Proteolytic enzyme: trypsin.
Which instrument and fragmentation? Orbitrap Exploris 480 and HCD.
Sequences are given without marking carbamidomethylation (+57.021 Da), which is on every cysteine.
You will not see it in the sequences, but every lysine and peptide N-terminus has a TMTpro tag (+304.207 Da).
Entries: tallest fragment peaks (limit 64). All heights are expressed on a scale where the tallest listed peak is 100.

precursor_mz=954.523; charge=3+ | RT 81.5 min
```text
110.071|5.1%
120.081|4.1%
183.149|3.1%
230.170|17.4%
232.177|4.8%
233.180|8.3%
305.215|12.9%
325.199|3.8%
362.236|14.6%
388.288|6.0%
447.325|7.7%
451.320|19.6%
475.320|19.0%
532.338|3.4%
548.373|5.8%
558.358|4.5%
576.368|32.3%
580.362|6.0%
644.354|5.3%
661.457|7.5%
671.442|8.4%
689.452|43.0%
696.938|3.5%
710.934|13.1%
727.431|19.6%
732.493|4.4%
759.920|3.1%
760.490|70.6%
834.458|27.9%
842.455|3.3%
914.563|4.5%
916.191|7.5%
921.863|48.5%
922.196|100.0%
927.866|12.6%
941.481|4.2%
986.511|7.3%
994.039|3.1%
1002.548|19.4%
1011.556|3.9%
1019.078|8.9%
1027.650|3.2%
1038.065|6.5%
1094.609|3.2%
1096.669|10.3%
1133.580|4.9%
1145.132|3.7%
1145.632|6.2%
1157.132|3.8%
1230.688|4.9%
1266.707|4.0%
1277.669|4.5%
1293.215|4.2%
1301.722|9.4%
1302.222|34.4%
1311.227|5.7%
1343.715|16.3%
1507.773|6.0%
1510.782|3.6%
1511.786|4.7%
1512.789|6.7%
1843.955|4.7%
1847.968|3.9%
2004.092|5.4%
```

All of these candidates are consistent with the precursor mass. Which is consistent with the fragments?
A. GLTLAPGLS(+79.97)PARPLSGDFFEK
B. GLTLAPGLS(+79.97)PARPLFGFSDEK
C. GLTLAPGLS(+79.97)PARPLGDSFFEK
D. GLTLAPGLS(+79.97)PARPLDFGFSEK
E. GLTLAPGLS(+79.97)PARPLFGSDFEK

E.

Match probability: 0.99
Fragment assignments: Imm-F 120.081, intact tag 305.215, int(PAR) 325.199, b1 362.236, a2 447.325, y1 451.320, b2 475.320, a3 548.373, b3-H2O 558.358, b3 576.368, y2 580.362, a4 661.457, b4-H2O 671.442, b4 689.452, b12-H3PO4^2 710.934, y3 727.431, a5 732.493, b12^2 759.920, b5 760.490, y12^2 834.458, y4 842.455, b7 914.563, prec-H3PO4^3 921.863, prec-H3PO4^3+i 922.196, y6 986.511, y16-H3PO4^2 1002.548, b18-H3PO4^2 1019.078, b8 1027.650, y17-H3PO4^2 1038.065, y18-H3PO4^2 1094.609, b9-H3PO4 1096.669, y7 1133.580, y19-H3PO4^2 1145.132, y19-H3PO4^2+i 1145.632, b20-H3PO4^2 1157.132, y9 1343.715, y16-H3PO4 2004.092